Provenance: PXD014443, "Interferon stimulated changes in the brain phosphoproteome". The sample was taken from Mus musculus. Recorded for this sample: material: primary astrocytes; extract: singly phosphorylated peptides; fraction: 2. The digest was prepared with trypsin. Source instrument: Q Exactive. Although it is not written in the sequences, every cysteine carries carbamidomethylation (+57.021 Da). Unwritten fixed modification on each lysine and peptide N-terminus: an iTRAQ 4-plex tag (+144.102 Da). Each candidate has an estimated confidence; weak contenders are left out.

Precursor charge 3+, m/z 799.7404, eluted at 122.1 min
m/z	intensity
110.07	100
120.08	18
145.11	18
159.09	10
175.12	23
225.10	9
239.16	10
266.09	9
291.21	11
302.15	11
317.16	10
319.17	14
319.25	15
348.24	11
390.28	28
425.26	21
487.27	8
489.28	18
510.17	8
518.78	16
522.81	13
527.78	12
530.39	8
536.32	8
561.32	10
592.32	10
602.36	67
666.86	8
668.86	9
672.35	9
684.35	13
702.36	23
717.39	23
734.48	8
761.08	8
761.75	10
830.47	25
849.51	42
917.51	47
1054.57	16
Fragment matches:
mz,ion
175.12,y1
319.17,y3
489.28,y5
602.36,y6
717.39,y7
830.47,y8
917.51,y9
1054.57,y10
527.78,y10²⁺
684.35,y13²⁺
530.39,b2
734.48,b4
849.51,b5
425.26,b5²⁺
302.15,y3-NH3
518.78,y10-H2O²⁺
225.10,internal-HS
592.32,internal-KGFD
110.07,Imm-H
120.08,Imm-F
145.11,whole tag
Peptide: LKGFDT(+79.97)SPEHSLDLGISGR, probability 70%; or LKGFDTS(+79.97)PEHSLDLGISGR, probability 25%
Too few site-determining ions to place the modification firmly.
Protein match: E1A-binding protein p400 (Ep400, Q8CHI8); Measured neutral mass: 2396.199 Da